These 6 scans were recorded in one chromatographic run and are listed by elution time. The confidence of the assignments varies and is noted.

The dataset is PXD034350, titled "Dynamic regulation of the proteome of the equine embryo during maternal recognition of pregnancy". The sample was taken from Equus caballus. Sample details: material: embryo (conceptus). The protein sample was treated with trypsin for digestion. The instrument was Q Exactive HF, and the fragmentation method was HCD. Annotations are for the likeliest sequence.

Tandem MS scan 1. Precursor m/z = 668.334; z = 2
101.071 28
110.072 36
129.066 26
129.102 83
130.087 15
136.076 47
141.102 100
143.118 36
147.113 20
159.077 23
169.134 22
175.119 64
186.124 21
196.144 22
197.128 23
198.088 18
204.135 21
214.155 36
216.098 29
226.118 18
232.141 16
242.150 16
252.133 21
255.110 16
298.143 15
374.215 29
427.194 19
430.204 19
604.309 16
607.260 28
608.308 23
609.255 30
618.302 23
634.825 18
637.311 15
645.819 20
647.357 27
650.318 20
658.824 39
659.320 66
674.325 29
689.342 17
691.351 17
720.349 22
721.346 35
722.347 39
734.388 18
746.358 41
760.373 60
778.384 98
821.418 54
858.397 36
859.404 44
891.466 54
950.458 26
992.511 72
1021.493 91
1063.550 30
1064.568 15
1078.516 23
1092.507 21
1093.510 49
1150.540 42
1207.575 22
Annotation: 175.119 y1 | 647.357 y5 | 734.388 y6 | 821.418 y7 | 950.458 y8 | 1021.493 y9 | 1150.540 y10 | 298.143 b2-NH3 | 659.320 prec-H2O++
Candidate sequences:
* K(+57.02)EAESSPFVER (0.40)
* KE(+57.02)AESSPFVER (0.20)
* (+57.02)-KEAESSPFVER (0.15)
Too few site-determining ions to place the modification firmly.

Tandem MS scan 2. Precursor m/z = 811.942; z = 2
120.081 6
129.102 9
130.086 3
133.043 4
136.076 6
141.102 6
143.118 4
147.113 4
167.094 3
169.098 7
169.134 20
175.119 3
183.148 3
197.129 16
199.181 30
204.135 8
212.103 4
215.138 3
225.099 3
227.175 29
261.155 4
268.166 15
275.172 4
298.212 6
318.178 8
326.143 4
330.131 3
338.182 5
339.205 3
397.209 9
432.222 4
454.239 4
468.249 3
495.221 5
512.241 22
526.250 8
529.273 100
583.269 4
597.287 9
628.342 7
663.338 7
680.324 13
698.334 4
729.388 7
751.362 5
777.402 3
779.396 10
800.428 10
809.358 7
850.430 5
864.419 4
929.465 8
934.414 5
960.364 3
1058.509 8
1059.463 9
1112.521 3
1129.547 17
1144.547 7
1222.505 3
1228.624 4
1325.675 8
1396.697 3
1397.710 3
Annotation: -
Candidate sequences: unidentified

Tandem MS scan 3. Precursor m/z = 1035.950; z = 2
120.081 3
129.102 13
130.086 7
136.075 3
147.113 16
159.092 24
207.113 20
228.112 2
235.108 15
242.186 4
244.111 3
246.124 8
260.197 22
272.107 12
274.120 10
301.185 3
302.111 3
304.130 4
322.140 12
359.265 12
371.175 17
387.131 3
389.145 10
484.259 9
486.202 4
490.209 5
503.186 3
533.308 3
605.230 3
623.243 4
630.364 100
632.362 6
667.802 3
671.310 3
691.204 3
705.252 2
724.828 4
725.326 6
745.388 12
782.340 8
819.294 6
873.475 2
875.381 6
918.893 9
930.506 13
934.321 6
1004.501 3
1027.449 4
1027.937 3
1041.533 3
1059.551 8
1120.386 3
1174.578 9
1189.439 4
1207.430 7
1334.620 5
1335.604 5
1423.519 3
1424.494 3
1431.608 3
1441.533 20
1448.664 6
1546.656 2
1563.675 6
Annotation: -
Candidate sequences: no peptide assigned

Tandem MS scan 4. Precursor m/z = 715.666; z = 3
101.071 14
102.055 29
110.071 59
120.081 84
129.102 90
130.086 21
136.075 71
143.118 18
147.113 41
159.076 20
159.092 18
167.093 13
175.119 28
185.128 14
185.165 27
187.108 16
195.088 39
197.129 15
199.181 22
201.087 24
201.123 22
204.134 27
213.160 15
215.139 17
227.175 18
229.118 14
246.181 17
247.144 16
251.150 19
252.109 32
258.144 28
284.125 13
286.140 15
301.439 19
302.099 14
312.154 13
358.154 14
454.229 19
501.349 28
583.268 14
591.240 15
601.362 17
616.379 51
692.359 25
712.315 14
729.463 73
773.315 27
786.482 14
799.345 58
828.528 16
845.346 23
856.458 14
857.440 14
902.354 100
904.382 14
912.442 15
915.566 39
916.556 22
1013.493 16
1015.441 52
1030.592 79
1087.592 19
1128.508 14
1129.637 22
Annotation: -
Candidate sequences: not identified

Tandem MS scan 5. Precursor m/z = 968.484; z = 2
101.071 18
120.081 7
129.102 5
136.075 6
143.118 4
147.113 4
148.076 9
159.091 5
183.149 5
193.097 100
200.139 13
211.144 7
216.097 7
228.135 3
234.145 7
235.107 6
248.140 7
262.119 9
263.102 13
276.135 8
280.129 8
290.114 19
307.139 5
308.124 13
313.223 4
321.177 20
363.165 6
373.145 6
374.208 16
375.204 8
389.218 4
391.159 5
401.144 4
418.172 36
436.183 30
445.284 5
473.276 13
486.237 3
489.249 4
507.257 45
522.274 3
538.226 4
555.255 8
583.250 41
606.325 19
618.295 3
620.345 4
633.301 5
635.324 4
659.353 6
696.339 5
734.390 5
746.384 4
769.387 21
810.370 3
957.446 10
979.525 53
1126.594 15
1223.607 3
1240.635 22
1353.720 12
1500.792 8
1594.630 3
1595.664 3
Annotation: 147.113 y1 | 234.145 y2 | 321.177 y3 | 507.257 y4 | 606.325 y5 | 769.387 y6 | 979.525 y8 | 1126.594 y9 | 1240.635 y10 | 1353.720 y11 | 1500.792 y12 | 308.124 b2 | 436.183 b3 | 583.250 b4 | 696.339 b5 | 957.446 b7 | 129.102 y1-H2O | 489.249 y4-H2O | 1223.607 y10-NH3 | 290.114 b2-H2O | 418.172 b3-H2O | 193.097 a1 | 280.129 a2 | 555.255 a4 | 183.149 int(PI-CO) | 200.139 int(IN-CO) | 211.144 int(PI) | 216.097 int(SQ) | 228.135 int(IN) | 248.140 int(QF-CO) | 262.119 int(NF) | 276.135 int(QF) | 363.165 int(SQF) | 374.208 int(PIY) | 375.204 int(FIN) | 389.218 int(QFI) | 473.276 int(PIYV) | 522.274 int(FINF) | 659.353 int(PIYVW) | 746.384 int(PIYVWS) | 101.071 Q immonium | 120.081 F immonium | 136.075 Y immonium | 159.091 W immonium
Candidate sequences:
* (+57.02)-YSQFINFPIYVWSSK (0.75)

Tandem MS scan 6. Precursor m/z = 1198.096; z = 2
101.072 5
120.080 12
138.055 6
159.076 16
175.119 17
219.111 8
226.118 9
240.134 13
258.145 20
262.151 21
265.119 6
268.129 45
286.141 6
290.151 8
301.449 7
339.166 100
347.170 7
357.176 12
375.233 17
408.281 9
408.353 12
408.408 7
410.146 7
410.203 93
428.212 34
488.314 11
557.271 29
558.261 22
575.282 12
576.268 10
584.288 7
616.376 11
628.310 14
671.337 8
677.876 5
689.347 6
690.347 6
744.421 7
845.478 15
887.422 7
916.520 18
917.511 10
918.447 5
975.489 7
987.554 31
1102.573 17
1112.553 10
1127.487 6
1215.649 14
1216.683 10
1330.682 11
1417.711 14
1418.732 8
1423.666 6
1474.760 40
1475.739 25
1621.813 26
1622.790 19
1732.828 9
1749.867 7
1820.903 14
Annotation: 175.119 y1 | 262.151 y2 | 375.233 y3 | 488.314 y4 | 616.376 y5 | 845.478 y7 | 916.520 y8 | 987.554 y9 | 1102.573 y10 | 1215.649 y11 | 1330.682 y12 | 1417.711 y13 | 1474.760 y14 | 1621.813 y15 | 1749.867 y16 | 1820.903 y17 | 286.141 b2 | 357.176 b3 | 428.212 b4 | 575.282 b5 | 1732.828 y16-NH3 | 975.489 y18-H2O++ | 268.129 b2-H2O | 339.166 b3-H2O | 410.203 b4-H2O | 557.271 b5-H2O | 628.310 b6-H2O | 159.076 a1 | 258.145 a2 | 219.111 int(AF) | 290.151 int(AAF) | 347.170 int(FAQ) | 101.072 Q immonium | 120.080 F immonium
Candidate sequences:
* E(+57.02)VAAFAQFGSDLDAATQQLLSR (0.65)